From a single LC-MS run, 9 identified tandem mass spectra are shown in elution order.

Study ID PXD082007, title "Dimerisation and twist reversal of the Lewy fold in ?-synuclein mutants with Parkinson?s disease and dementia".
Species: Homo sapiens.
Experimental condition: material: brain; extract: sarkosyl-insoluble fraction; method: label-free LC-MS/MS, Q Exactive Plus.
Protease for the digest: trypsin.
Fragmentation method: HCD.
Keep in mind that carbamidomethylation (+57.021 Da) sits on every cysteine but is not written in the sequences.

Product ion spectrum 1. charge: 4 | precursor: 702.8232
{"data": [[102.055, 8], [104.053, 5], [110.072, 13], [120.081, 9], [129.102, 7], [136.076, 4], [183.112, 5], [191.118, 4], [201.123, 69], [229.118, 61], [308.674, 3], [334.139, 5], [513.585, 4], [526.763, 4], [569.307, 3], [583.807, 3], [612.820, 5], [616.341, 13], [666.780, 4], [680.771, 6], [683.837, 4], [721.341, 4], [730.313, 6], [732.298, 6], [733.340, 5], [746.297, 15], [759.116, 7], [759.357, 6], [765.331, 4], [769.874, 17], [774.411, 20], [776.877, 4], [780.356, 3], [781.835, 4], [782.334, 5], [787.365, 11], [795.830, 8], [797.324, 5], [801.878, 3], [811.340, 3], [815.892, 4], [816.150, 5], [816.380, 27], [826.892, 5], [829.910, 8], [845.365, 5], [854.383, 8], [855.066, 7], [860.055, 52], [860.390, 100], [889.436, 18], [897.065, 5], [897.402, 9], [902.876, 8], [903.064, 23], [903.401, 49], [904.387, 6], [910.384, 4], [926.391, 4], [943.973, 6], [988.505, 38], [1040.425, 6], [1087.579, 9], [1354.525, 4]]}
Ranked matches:
  VEMSYQRMENPGCHVVDASPSREK at M+2, 98%
Backbone bonds with an ion: 13 of 23
Peak assignments:
* 102.06 = imm. E
* 104.05 = imm. M
* 110.07 = imm. H
* 129.10 = y1-H2O
* 136.08 = imm. Y
* 201.12 = a2
* 229.12 = b2
* 308.67 = y5²⁺
* 513.59 = y14³⁺
* 612.82 = y11²⁺
* 616.34 = y5
* 683.84 = y12-H2O²⁺
* 721.34 = y13²⁺
* 769.87 = y14²⁺
* 774.41 = y7
* 787.37 = y20³⁺
* 816.38 = y21³⁺
* 826.89 = y15²⁺
* 860.06 = y22³⁺
* 860.39 = y22³⁺ iso1
* 889.44 = y8
* 903.06 = y23³⁺
* 903.40 = y23³⁺ iso1
* 988.51 = y9
* 1087.58 = y10

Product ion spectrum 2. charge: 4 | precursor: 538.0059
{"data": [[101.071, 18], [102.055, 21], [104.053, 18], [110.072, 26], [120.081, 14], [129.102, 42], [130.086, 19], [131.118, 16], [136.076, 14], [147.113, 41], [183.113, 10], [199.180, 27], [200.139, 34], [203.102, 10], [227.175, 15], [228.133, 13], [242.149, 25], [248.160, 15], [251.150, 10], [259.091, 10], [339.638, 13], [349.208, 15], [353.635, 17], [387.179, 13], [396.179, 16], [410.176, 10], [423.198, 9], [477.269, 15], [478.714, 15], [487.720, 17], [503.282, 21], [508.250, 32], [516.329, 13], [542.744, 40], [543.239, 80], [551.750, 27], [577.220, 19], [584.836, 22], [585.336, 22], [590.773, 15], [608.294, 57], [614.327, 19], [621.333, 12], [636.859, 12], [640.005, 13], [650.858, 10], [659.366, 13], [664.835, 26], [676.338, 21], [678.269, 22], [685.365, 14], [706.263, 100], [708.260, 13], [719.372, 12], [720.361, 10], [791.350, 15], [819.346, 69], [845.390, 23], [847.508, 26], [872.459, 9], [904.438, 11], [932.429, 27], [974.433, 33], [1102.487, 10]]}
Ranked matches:
  MRECELLLQECAHQTTK at M+2, 99%
Backbone bonds with an ion: 13 of 16
Peak assignments:
* 101.07 = imm. Q
* 102.06 = imm. E
* 104.05 = imm. M
* 110.07 = imm. H
* 129.10 = y1-H2O
* 130.09 = y1-NH3
* 147.11 = y1
* 199.18 = internal LL-CO
* 203.10 = internal TT
* 227.18 = internal LL
* 242.15 = internal LQ
* 248.16 = y2
* 349.21 = y3
* 353.64 = b5²⁺
* 410.18 = b6²⁺
* 423.20 = y7²⁺
* 477.27 = y4
* 478.71 = y8-H2O²⁺
* 487.72 = y8²⁺
* 542.74 = y9-H2O²⁺
* 543.24 = y9-NH3²⁺
* 551.75 = y9²⁺
* 577.22 = b4
* 608.29 = y10²⁺
* 614.33 = y5
* 664.84 = y11²⁺
* 678.27 = a5
* 685.37 = y6
* 706.26 = b5
* 791.35 = a6
* 819.35 = b6
* 845.39 = y7
* 904.44 = a7
* 932.43 = b7
* 974.43 = y8
* 1102.49 = y9

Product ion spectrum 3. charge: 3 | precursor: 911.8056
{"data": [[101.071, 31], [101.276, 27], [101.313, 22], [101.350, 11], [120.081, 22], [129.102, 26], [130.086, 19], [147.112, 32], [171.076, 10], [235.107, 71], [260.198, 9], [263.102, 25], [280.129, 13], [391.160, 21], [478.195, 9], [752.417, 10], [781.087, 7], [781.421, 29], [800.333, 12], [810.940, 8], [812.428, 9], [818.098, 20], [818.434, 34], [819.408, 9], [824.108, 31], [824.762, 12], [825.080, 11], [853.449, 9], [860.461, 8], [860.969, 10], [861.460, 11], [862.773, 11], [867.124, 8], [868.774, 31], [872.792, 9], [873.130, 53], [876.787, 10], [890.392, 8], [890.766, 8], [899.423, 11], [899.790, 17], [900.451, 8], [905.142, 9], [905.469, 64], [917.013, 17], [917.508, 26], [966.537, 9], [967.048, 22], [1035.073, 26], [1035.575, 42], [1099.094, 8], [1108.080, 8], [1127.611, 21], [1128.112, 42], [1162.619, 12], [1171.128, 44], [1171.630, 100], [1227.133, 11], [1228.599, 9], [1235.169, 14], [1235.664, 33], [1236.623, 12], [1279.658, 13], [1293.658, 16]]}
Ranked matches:
  DFQSGQHVIVRTSPNHRYTFTLK at M+2, 99%
Backbone bonds with an ion: 12 of 22
Peak assignments:
* 101.07 = imm. Q
* 120.08 = imm. F
* 129.10 = y1-H2O
* 130.09 = y1-NH3
* 147.11 = y1
* 235.11 = a2
* 260.20 = y2
* 263.10 = b2
* 391.16 = b3
* 478.20 = b4
* 781.09 = y20³⁺
* 781.42 = y20³⁺ iso1
* 800.33 = b7
* 810.94 = y13²⁺
* 860.46 = y14²⁺
* 860.97 = y14²⁺ iso1
* 872.79 = y22³⁺
* 873.13 = y22³⁺ iso1
* 905.14 = precursor-H2O³⁺
* 905.47 = precursor-NH3³⁺
* 917.01 = y15²⁺
* 917.51 = y15²⁺ iso1
* 966.54 = y16²⁺
* 1035.07 = y17²⁺
* 1035.58 = y17²⁺ iso1
* 1099.09 = y18²⁺
* 1127.61 = y19²⁺
* 1128.11 = y19²⁺ iso1
* 1162.62 = y9-NH3
* 1171.13 = y20²⁺
* 1171.63 = y20²⁺ iso1
* 1235.17 = y21²⁺
* 1235.66 = y21²⁺ iso1
* 1236.62 = b21²⁺

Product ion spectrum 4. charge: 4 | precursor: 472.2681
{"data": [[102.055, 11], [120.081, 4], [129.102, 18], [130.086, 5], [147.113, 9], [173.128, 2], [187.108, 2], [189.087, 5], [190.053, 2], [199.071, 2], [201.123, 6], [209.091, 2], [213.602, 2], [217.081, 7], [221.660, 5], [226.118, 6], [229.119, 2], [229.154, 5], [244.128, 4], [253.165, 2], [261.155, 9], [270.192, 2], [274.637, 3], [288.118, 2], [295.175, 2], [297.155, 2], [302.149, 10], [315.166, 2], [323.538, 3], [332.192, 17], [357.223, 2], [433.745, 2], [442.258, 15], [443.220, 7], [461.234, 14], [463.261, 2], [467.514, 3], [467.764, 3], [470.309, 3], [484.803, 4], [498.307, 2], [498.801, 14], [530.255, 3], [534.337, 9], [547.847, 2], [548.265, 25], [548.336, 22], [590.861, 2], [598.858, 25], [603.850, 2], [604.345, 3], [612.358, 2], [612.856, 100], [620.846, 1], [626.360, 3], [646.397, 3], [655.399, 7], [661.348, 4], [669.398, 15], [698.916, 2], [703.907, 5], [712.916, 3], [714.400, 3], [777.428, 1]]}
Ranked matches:
  IRSLEQRIVELSEANK at M+1, 99%
Backbone bonds with an ion: 12 of 15
Peak assignments:
* 102.06 = imm. E
* 129.10 = y1-H2O
* 130.09 = y1-NH3
* 147.11 = y1
* 173.13 = internal SL-CO
* 189.09 = internal SE-CO
* 199.07 = internal SE-H2O
* 201.12 = internal SL
* 217.08 = internal SE
* 229.12 = internal VE
* 244.13 = y2-NH3
* 253.17 = b2-NH3
* 261.16 = y2
* 270.19 = b2
* 274.64 = y5²⁺
* 288.12 = internal SEA
* 295.18 = b7³⁺
* 315.17 = y3-NH3
* 332.19 = y3
* 357.22 = b3
* 433.75 = b7-NH3²⁺
* 442.26 = b7²⁺
* 443.22 = y4-H2O
* 461.23 = y4
* 467.51 = precursor-H2O⁴⁺
* 467.76 = precursor-NH3⁴⁺
* 470.31 = b4
* 498.80 = b8²⁺
* 530.26 = y5-H2O
* 548.27 = y5
* 548.34 = b9²⁺
* 603.85 = b10-H2O²⁺
* 604.35 = b10-NH3²⁺
* 612.86 = b10²⁺
* 661.35 = y6
* 669.40 = b11²⁺
* 703.91 = b12-H2O²⁺
* 712.92 = b12²⁺
* 777.43 = b13²⁺

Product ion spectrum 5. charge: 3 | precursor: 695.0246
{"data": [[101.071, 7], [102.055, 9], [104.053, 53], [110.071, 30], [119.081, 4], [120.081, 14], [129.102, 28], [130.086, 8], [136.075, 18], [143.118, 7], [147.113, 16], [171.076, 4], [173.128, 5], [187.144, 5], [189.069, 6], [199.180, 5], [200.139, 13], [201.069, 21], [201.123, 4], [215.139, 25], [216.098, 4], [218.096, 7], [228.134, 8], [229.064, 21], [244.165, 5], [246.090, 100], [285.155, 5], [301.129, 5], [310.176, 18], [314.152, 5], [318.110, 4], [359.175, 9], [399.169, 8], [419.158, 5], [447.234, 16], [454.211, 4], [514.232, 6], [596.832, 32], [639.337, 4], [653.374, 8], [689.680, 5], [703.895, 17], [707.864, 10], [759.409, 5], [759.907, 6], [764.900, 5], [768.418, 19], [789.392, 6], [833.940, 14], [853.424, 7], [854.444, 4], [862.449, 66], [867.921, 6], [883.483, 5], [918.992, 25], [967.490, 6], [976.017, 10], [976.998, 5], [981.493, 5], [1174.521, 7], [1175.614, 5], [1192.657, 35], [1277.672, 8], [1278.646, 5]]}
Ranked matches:
  MNIGMETLPHERLLHYK at M+1, 99%
Backbone bonds with an ion: 11 of 16
Peak assignments:
* 102.06 = imm. E
* 104.05 = imm. M
* 110.07 = imm. H
* 129.10 = y1-H2O
* 130.09 = y1-NH3
* 136.08 = imm. Y
* 147.11 = y1
* 187.14 = internal TL-CO
* 189.07 = internal GM
* 200.14 = internal NI-CO
* 215.14 = internal TL
* 218.10 = a2
* 228.13 = internal NI
* 229.06 = b2-NH3
* 246.09 = b2
* 285.16 = internal NIG
* 301.13 = internal HY
* 310.18 = y2
* 318.11 = internal GME
* 359.18 = b3
* 399.17 = b4-NH3
* 419.16 = internal GMET
* 447.23 = y3
* 596.83 = y9²⁺
* 653.37 = y10²⁺
* 703.90 = y11²⁺
* 759.41 = y12-H2O²⁺
* 759.91 = y12-NH3²⁺
* 768.42 = y12²⁺
* 833.94 = y13²⁺
* 862.45 = y14²⁺
* 918.99 = y15²⁺
* 976.02 = y16²⁺
* 1192.66 = y9

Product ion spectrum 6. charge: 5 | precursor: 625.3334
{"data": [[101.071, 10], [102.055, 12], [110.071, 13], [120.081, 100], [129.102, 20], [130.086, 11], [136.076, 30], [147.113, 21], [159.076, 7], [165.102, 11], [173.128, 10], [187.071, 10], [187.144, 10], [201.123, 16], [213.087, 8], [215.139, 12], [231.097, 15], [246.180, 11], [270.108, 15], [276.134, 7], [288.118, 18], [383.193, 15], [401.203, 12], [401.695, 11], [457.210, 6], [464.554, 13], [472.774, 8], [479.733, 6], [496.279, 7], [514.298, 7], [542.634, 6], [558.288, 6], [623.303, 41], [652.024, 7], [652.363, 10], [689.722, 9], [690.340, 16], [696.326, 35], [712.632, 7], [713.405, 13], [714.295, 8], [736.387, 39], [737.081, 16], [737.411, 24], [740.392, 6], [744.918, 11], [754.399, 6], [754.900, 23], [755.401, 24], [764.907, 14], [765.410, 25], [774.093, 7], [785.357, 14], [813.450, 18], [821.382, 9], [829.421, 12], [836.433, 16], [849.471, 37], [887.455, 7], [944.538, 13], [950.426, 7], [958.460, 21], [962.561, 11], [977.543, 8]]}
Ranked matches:
  FQTHAEAQAAINTLHSSRTLPGASSSLVVK at M+1, 90%
Backbone bonds with an ion: 12 of 29
Peak assignments:
* 101.07 = imm. Q
* 102.06 = imm. E
* 110.07 = imm. H
* 120.08 = imm. F
* 129.10 = y1-H2O
* 130.09 = y1-NH3
* 147.11 = y1
* 173.13 = y3²⁺
* 246.18 = y2
* 276.13 = b2
* 457.21 = b8²⁺
* 472.77 = y10²⁺
* 542.63 = y16³⁺
* 652.02 = y19³⁺
* 652.36 = y19³⁺ iso1
* 689.72 = y20³⁺
* 713.41 = y21³⁺
* 737.08 = y22³⁺
* 737.41 = y22³⁺ iso1
* 744.92 = y15²⁺
* 785.36 = b7
* 813.45 = y16²⁺
* 944.54 = y10
* 977.54 = y19²⁺

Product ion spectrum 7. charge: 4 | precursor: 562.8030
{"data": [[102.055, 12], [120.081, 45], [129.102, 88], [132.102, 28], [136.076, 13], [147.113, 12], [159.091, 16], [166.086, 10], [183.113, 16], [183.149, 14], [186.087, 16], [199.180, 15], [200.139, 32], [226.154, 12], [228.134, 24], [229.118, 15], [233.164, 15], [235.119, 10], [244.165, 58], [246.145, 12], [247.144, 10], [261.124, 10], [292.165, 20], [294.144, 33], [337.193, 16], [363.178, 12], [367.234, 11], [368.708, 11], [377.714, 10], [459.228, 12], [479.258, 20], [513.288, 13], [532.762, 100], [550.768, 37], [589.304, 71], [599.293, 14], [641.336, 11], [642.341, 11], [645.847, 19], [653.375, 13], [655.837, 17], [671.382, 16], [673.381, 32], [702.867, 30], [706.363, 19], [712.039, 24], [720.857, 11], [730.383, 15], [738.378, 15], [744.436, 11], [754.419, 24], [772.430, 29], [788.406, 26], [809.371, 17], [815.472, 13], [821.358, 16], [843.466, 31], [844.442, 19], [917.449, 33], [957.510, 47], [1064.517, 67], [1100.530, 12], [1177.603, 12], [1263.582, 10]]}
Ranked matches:
  LGIRGSSTANLIFEDCRIPK at M+1, 99%
Backbone bonds with an ion: 12 of 19
Peak assignments:
* 102.06 = imm. E
* 120.08 = imm. F
* 129.10 = y1-H2O
* 147.11 = y1
* 186.09 = internal AN
* 200.14 = internal NL-CO
* 226.15 = y2-H2O
* 228.13 = internal NL
* 244.17 = y2
* 337.19 = y5²⁺
* 377.71 = b8-H2O²⁺
* 459.23 = y7²⁺
* 479.26 = b10²⁺
* 532.76 = y8²⁺
* 589.30 = y9²⁺
* 645.85 = y10²⁺
* 653.38 = b7-H2O
* 671.38 = b7
* 673.38 = y5
* 702.87 = y11²⁺
* 712.04 = y19³⁺
* 744.44 = a8
* 754.42 = b8-H2O
* 772.43 = b8
* 788.41 = y6
* 815.47 = a9
* 843.47 = b9
* 917.45 = y7
* 957.51 = b10
* 1064.52 = y8
* 1177.60 = y9

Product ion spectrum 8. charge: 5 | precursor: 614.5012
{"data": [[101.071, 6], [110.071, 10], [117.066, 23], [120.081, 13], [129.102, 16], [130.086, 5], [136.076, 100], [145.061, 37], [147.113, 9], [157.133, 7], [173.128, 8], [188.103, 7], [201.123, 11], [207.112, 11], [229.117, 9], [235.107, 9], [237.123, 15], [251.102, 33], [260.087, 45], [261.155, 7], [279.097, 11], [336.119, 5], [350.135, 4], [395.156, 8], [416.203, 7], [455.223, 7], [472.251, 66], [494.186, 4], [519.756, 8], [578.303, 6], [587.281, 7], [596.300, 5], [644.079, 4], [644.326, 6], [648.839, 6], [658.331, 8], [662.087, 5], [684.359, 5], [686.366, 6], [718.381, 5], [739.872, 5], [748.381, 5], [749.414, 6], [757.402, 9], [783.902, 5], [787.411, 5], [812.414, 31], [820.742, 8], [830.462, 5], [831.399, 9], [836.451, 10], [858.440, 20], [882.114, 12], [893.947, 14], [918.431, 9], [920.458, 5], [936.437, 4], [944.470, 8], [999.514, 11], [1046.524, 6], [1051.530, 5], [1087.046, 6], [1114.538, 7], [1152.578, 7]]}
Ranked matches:
  SGDYALERMGVTYGAQAHLKSPFDPNNK at M+2, 99%
Backbone bonds with an ion: 20 of 27
Peak assignments:
* 101.07 = imm. Q
* 110.07 = imm. H
* 117.07 = a2
* 120.08 = imm. F
* 129.10 = y1-H2O
* 130.09 = y1-NH3
* 136.08 = imm. Y
* 145.06 = b2
* 147.11 = y1
* 173.13 = internal VT-CO
* 188.10 = y3²⁺
* 201.12 = internal VT
* 207.11 = internal YA-CO
* 235.11 = internal YA
* 251.10 = internal DY-CO
* 260.09 = b3
* 261.16 = y2
* 279.10 = internal DY
* 336.12 = internal GDY
* 350.14 = internal DYA
* 416.20 = y7²⁺
* 455.22 = y4-NH3
* 472.25 = y4
* 494.19 = b5
* 587.28 = y5
* 596.30 = y16³⁺
* 648.84 = y11²⁺
* 684.36 = y12²⁺
* 739.87 = y13-NH3²⁺
* 748.38 = y13²⁺
* 783.90 = y14²⁺
* 812.41 = y15²⁺
* 820.74 = y22³⁺
* 831.40 = y7
* 858.44 = y23³⁺
* 882.11 = y24³⁺
* 893.95 = y16²⁺
* 918.43 = y8
* 944.47 = y17²⁺
* 1046.52 = y9

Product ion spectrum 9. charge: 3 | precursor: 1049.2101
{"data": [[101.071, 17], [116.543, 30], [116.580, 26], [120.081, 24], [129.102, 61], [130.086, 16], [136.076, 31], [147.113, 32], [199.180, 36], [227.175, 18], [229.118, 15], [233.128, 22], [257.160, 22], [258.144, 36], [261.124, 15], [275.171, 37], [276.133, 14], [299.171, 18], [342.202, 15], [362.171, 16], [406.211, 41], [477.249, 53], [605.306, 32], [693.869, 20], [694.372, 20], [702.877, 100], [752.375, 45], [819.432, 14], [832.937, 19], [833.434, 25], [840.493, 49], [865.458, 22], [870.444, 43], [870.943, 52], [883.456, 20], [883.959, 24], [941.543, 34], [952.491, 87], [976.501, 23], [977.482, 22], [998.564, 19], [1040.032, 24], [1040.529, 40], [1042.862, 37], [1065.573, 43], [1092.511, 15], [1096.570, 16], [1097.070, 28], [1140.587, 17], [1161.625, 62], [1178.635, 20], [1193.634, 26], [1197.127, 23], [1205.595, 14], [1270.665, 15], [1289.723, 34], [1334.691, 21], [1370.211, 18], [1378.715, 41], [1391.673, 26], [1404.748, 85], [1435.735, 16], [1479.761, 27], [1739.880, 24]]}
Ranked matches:
  LLSAERAVTGYKDPYTGQQISLFQAMQK at M+2, 99%
Backbone bonds with an ion: 19 of 27
Peak assignments:
* 101.07 = imm. Q
* 120.08 = imm. F
* 129.10 = y1-H2O
* 130.09 = y1-NH3
* 136.08 = imm. Y
* 147.11 = y1
* 199.18 = a2
* 227.18 = b2
* 233.13 = internal PY-CO
* 257.16 = y2-H2O
* 258.14 = y2-NH3
* 261.12 = internal PY
* 275.17 = y2
* 276.13 = internal FQ
* 362.17 = internal PYT
* 406.21 = y3
* 477.25 = y4
* 605.31 = y5
* 693.87 = b13-H2O²⁺
* 694.37 = b13-H2O²⁺ iso1
* 702.88 = b13²⁺
* 752.38 = y6
* 832.94 = b15²⁺
* 833.43 = b15²⁺ iso1
* 840.49 = b8
* 865.46 = y7
* 870.44 = y15²⁺
* 870.94 = y15²⁺ iso1
* 883.46 = b16²⁺
* 883.96 = b16²⁺ iso1
* 941.54 = b9
* 952.49 = y8
* 998.56 = b10
* 1040.03 = b19²⁺
* 1040.53 = b19²⁺ iso1
* 1042.86 = precursor-NH3³⁺
* 1065.57 = y9
* 1096.57 = b20²⁺
* 1097.07 = b20²⁺ iso1
* 1161.63 = b11
* 1193.63 = y10
* 1289.72 = b12
* 1378.72 = y12
* 1404.75 = b13
* 1479.76 = y13
* 1739.88 = y15